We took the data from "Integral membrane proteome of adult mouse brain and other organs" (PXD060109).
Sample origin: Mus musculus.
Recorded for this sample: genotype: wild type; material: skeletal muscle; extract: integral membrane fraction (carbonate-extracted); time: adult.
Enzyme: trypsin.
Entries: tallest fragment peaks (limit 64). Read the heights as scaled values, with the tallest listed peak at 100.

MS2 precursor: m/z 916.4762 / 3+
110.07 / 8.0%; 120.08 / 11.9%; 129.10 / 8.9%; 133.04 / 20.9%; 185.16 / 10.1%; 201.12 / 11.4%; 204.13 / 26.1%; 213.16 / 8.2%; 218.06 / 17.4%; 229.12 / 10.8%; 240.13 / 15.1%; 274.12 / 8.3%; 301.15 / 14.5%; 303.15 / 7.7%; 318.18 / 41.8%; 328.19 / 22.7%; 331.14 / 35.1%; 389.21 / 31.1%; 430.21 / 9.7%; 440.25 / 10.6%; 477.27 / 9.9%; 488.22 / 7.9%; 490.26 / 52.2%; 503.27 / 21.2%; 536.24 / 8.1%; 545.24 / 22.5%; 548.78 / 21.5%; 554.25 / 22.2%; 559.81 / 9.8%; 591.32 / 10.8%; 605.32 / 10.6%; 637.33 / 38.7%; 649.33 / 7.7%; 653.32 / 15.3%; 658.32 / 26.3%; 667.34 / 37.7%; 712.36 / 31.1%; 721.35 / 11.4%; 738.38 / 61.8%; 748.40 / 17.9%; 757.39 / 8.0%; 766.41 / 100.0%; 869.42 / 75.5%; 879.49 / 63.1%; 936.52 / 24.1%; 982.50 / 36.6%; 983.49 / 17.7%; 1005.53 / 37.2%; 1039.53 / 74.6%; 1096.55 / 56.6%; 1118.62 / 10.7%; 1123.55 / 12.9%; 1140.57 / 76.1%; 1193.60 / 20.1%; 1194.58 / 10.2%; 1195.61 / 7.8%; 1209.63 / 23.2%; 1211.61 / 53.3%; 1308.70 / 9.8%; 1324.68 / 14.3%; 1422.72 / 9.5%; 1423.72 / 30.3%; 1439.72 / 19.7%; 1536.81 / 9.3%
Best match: ISHTDLVIGC(cam)LVDLATGLMTFTANGK
Certainty: 99%
Other contenders: nothing close
Mods: carbamidomethylation on C10
Formula: C120H199N31O38S2
Protein match: Ryanodine receptor 1 (Ryr1, E9PZQ0)
Residues: 1510-1535
Organism: Mus musculus
Order taken from the database: I1-S2, H3-D5, G25-K26
Ions assigned:
110.07 / 8.0% imm(H); 120.08 / 11.9% imm(F); 129.10 / 8.9% y1-18; 133.04 / 20.9% imm(C(cam)); 185.16 / 10.1% int LV-28; 201.12 / 11.4% b2; 204.13 / 26.1% y2; 213.16 / 8.2% int LV; 218.06 / 17.4% int GC(cam); 229.12 / 10.8% int DL; 240.13 / 15.1% unassigned; 274.12 / 8.3% int C(cam)L; 301.15 / 14.5% y3-17; 303.15 / 7.7% unassigned; 318.18 / 41.8% y3; 328.19 / 22.7% int DLV; 331.14 / 35.1% int IGC(cam); 389.21 / 31.1% y4; 430.21 / 9.7% int VIGC(cam); 440.25 / 10.6% b8^2; 477.27 / 9.9% unassigned; 488.22 / 7.9% int C(cam)LVD; 490.26 / 52.2% y5; 503.27 / 21.2% unassigned; 536.24 / 8.1% b5-18; 545.24 / 22.5% unassigned; 548.78 / 21.5% b10^2; 554.25 / 22.2% b5; 559.81 / 9.8% unassigned; 591.32 / 10.8% unassigned; 605.32 / 10.6% b11^2; 637.33 / 38.7% y6; 649.33 / 7.7% b6-18; 653.32 / 15.3% unassigned; 658.32 / 26.3% unassigned; 667.34 / 37.7% b6; 712.36 / 31.1% b13^2; 721.35 / 11.4% y7-17; 738.38 / 61.8% y7; 748.40 / 17.9% b7-18; 757.39 / 8.0% unassigned; 766.41 / 100.0% b7; 869.42 / 75.5% y8; 879.49 / 63.1% b8; 936.52 / 24.1% b9; 982.50 / 36.6% y9; 983.49 / 17.7% unassigned; 1005.53 / 37.2% unassigned; 1039.53 / 74.6% y10; 1096.55 / 56.6% b10; 1118.62 / 10.7% unassigned; 1123.55 / 12.9% y11-17; 1140.57 / 76.1% y11; 1193.60 / 20.1% y12-18; 1194.58 / 10.2% y12-17; 1195.61 / 7.8% unassigned; 1209.63 / 23.2% b11; 1211.61 / 53.3% y12; 1308.70 / 9.8% b12; 1324.68 / 14.3% unassigned; 1422.72 / 9.5% unassigned; 1423.72 / 30.3% b13; 1439.72 / 19.7% y14; 1536.81 / 9.3% b14